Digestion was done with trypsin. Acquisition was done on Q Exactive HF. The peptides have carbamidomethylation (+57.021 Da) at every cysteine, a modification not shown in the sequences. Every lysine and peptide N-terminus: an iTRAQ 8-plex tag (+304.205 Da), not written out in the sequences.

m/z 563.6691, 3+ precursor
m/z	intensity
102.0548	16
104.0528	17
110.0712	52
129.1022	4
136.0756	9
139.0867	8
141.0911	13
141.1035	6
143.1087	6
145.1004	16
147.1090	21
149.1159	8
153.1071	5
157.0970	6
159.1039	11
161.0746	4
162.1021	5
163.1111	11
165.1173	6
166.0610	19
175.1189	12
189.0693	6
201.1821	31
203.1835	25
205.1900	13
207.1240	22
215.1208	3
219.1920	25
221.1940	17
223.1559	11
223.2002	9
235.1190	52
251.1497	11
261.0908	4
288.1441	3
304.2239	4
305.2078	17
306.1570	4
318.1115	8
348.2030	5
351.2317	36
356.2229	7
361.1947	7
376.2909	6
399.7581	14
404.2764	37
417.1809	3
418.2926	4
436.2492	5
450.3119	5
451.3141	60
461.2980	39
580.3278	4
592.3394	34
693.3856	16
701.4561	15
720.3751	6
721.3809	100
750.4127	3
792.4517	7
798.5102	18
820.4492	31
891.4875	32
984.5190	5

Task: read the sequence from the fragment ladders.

Converting the precursor at m/z 563.6691 (3+) to neutral mass gives 1687.985 Da.

y ions in order from the C-terminus, measured from water plus a proton (19.018):
y1 451.3141: +432.2963 = K(+304.21)
y3 701.4561: +250.1420 = a gap (could be H + L/I, in either order)
y4 798.5102: +97.0541 = P
Delta mass, final y ion to intact peptide (MH+): 890.48 = an unresolved gap

b ladder from the N-terminus, baseline proton = 1.007:
b1 404.2764: +403.2691 = V with the terminal +304.21
b2 461.2980: +57.0216 = G
b3 592.3394: +131.0414 = M
b4 721.3809: +129.0415 = E
b5 820.4492: +99.0683 = V
b6 891.4875: +71.0383 = A

Putting the steps together: VGMEVAP[250.1420]K. This is not a full sequence.

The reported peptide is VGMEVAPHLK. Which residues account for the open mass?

HL accounts for the 250.1420 gap (calc. 250.143).
The whole peptide comes to 1687.990 Da, against 1687.985 measured.

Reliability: 0.99
Annotated peaks:
451.3141	y1+ +K
701.4561	y3+ +HL
351.2317	y3++
798.5102	y4+ +P
399.7581	y4++
404.2764	b1+ +V
461.2980	b2+ +G
592.3394	b3+ +M
721.3809	b4+ +E
820.4492	b5+ +V
891.4875	b6+ +A
693.3856	a4+
792.4517	a5+
161.0746	int(GM-CO)
189.0693	int(GM)
207.1240	int(PH-CO)
223.1559	int(HL-CO)
235.1190	int(PH)
251.1497	int(HL)
261.0908	int(ME)
318.1115	int(GME)
348.2030	int(PHL)
417.1809	int(GMEV)
102.0548	Imm-E
104.0528	Imm-M
110.0712	Imm-H